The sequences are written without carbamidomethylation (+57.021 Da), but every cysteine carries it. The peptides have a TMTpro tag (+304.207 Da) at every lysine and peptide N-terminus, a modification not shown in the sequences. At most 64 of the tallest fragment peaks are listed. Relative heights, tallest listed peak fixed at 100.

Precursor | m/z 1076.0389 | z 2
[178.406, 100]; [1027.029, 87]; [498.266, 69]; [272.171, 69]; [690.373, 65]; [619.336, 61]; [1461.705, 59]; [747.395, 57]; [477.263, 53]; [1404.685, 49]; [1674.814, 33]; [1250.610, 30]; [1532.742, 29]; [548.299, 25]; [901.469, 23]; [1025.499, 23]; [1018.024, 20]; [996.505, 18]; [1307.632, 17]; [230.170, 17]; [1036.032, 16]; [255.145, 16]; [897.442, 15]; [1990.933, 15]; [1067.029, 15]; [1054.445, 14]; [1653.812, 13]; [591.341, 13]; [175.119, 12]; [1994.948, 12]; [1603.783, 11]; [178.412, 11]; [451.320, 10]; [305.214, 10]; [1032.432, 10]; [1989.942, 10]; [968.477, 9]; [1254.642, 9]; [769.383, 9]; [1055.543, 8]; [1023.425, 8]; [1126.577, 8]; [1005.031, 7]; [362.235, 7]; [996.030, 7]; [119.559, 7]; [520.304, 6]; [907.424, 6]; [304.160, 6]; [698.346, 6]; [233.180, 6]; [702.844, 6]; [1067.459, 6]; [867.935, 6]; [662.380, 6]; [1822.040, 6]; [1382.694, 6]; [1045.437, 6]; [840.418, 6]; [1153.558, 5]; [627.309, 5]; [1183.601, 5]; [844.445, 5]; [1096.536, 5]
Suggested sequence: GDAAAGPGPGAGAGAAAEPEPR, 0.99
Chemical formula: C84[13C]7H144N26[15N]2O32
Explained intensity: 68%
Neutral mass: 2150.063 Da
Peak labels:
| m/z | ion |
|---|---|
| 498.266 | y4+ |
| 272.171 | y2+ |
| 690.373 | b5+ |
| 619.336 | b4+ |
| 1461.705 | y17+ |
| 747.395 | b6+ |
| 477.263 | b2+ |
| 1404.685 | y16+ |
| 1674.814 | y20+ |
| 1250.610 | y14+ |
| 1532.742 | y18+ |
| 548.299 | b3+ |
| 901.469 | b8+ |
| 1025.499 | y11+ |
| 1307.632 | y15+ |
| 255.145 | y2-NH3+ |
| 897.442 | y9+ |
| 1067.029 | parent-H2O++ |
| 1653.812 | b18+ |
| 591.341 | a4+ |
| 175.119 | y1+ |
| 1603.783 | y19+ |
| 305.214 | cleaved tag |
| 968.477 | y10+ |
| 1254.642 | b13+ |
| 769.383 | y7+ |
| 1055.543 | b10+ |
| 1126.577 | b11+ |
| 362.235 | b1+ |
| 520.304 | a3+ |
| 698.346 | y6+ |
| 702.844 | y16++ |
| 662.380 | a5+ |
| 1382.694 | b15+ |
| 840.418 | y8+ |
| 1153.558 | y13+ |
| 627.309 | y5+ |
| 1183.601 | b12+ |
| 844.445 | b7+ |
| 1096.536 | y12+ |

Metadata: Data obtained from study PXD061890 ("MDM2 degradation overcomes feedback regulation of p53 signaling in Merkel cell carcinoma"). Species sampled: Homo sapiens. Cleavage enzyme: trypsin. Fragment spectra were generated by HCD and measured on Orbitrap Fusion Lumos.